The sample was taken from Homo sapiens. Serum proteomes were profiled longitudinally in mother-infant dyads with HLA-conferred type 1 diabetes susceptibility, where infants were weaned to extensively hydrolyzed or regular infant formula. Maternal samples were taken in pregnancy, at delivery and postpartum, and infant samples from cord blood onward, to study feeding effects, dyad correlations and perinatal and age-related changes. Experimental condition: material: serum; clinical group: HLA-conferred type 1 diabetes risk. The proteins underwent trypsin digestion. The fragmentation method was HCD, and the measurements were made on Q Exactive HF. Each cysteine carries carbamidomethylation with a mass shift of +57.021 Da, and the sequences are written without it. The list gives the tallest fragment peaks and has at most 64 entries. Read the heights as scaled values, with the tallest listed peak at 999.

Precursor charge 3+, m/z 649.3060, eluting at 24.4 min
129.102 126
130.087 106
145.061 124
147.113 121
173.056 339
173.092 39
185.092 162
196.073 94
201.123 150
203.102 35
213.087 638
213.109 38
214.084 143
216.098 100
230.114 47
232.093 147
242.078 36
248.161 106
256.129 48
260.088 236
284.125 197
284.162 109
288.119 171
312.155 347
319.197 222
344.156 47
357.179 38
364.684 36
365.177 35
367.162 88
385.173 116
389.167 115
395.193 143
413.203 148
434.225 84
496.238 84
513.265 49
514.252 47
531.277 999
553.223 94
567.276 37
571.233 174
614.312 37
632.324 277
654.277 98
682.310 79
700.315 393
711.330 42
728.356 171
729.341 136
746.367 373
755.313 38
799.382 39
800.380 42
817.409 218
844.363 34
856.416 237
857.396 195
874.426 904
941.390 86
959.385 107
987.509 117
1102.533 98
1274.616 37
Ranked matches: {"DGSPDVTTADIGANTPDATK": "firm, 99%"}
Formula: C79H128N22O35; Error: +2.5 ppm; Bond coverage: 15 of 19; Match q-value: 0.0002; Neutral mass: 1944.896 Da; Residues the ladder does not order: D1-G2, P4-V6, T8-A9
Fragment assignments:
y(1)-18: 129.102
y(1)-17: 130.087
a(2): 145.061
y(1): 147.113
b(2): 173.056
internal TA: 173.092
internal SP: 185.092
internal VT: 201.123
internal TT: 203.102
internal PD: 213.087
internal NT: 216.098
a(3): 232.093
b(3)-18: 242.078
y(2): 248.161
b(3): 260.088
internal PDA: 284.125
internal TAD: 288.119
internal PDV: 312.155
y(3): 319.197
internal GANT: 344.156
internal ADIG: 357.179
y(7)-18^2+: 364.684
y(7)-17^2+: 365.177
internal TPDA: 385.173
internal TTAD: 389.167
internal PDVT: 413.203
y(4): 434.225
y(5)-18: 513.265
y(5)-17: 514.252
y(5): 531.277
b(6)-18: 553.223
b(6): 571.233
y(6)-18: 614.312
y(6): 632.324
b(7)-18: 654.277
y(7)-18: 728.356
y(7)-17: 729.341
y(7): 746.367
b(8)-18: 755.313
y(8)-18: 799.382
y(8)-17: 800.380
y(8): 817.409
b(9): 844.363
y(9)-18: 856.416
y(9)-17: 857.396
y(9): 874.426
b(10)-18: 941.390
b(10): 959.385
y(10): 987.509
y(11): 1102.533
y(13): 1274.616